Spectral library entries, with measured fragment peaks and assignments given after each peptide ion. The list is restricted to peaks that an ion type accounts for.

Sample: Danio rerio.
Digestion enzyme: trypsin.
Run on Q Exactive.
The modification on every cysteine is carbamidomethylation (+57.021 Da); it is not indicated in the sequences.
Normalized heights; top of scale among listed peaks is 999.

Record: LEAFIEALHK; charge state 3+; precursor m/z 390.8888
857.49	30 y7+
710.42	107 y6+
597.33	161 y5+
579.32	59 y5-H2O+
468.29	94 y4+
461.24	30 b4+
451.23	53 internal-EALH
433.24	38 a4+
429.25	19 y7++
397.26	34 y3+
355.71	22 y6++
348.15	33 internal-EAF
332.19	19 internal-AFI
322.19	33 internal-ALH
314.17	129 b3+
290.17	23 y5-H2O++
284.17	180 y2+
266.16	101 y2-H2O+
261.16	29 internal-FI
251.15	50 internal-LH
243.13	177 b2+
233.16	94 internal-FI-CO
219.11	70 internal-AF
215.14	188 a2+
201.09	60 internal-EA
191.12	156 internal-AF-CO
183.08	30 internal-EA-H2O
173.09	64 internal-EA-CO
147.11	108 y1+
130.09	78 y1-NH3+
129.10	100 y1-H2O+
120.08	520 imm F
110.07	191 imm H
102.06	171 imm E
86.10	999 imm L/I
84.08	89 imm K-NH3
84.04	98 imm E-H2O
Est. probability: 99%

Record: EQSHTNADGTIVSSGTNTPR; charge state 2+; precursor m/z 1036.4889
1590.78	445 y16+
1489.72	543 y15+
1375.66	349 y14+
1304.64	498 y13+
1189.62	589 y12+
1031.54	363 y10+
1027.48	999 p-H2O++
918.46	491 y9+
883.35	190 b8+
864.42	251 y17++
819.39	610 y8+
732.37	155 y7+
697.28	169 b6+
679.28	153 b6-H2O+
482.20	185 b4+
464.19	169 b4-H2O+
272.17	246 y2+
175.12	377 y1+
Est. probability: 99%

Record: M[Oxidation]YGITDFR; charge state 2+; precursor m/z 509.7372
871.43	64 y7+
708.37	240 y6+
538.26	112 y4+
437.21	39 y3+
368.13	42 b3+
322.19	515 y2+
311.10	98 b2+
283.11	230 a2+
247.11	55 b2-CH4SO+
215.14	119 internal-IT
197.13	71 internal-IT-H2O
175.12	263 y1+
158.09	72 y1-NH3+
136.08	199 imm Y
120.08	202 imm F
88.04	63 imm D
86.10	999 imm L/I
74.06	195 imm T
Est. probability: 99%